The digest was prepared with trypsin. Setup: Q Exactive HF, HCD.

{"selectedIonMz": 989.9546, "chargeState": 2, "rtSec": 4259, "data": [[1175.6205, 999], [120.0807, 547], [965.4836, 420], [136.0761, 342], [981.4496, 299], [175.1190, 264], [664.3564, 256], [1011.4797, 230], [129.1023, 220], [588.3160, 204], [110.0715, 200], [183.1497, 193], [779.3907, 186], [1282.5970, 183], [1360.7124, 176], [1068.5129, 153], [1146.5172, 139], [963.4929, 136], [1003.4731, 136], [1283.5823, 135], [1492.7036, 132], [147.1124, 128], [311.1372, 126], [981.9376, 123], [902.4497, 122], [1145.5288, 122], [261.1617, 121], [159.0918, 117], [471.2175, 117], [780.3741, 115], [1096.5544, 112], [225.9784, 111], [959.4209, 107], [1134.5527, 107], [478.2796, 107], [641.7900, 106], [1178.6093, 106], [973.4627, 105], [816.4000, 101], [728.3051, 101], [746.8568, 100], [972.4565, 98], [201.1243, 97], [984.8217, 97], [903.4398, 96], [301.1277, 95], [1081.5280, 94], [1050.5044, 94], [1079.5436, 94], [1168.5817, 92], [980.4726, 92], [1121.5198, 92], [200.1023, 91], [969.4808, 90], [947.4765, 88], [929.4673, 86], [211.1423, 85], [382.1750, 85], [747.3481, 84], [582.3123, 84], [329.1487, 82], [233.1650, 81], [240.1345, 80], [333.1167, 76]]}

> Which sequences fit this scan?
NWGEPIHWDFDMYIR
Confidence in the match: fairly high

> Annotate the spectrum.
[(175.1190, "y1"), (582.3123, "y4"), (959.4209, "y7"), (1145.5288, "y8"), (1492.7036, "y11"), (746.8568, "y11++"), (301.1277, "b2"), (641.7900, "b10++"), (471.2175, "y7-H2O++"), (981.4496, "parent-NH3++"), (110.0715, "immonium H"), (120.0807, "immonium F"), (136.0761, "immonium Y"), (159.0918, "immonium W")]

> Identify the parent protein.
NADH dehydrogenase [ubiquinone] 1 beta subcomplex subunit 8, mitochondrial (F2P81_022423, A0A6A4S2J0), residues 102 to 116 (shared; other genes: 1).

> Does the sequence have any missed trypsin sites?
No missed sites.

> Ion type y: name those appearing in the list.
y1, y4, y7, y8 and y11.

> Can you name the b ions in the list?
b2 and b10.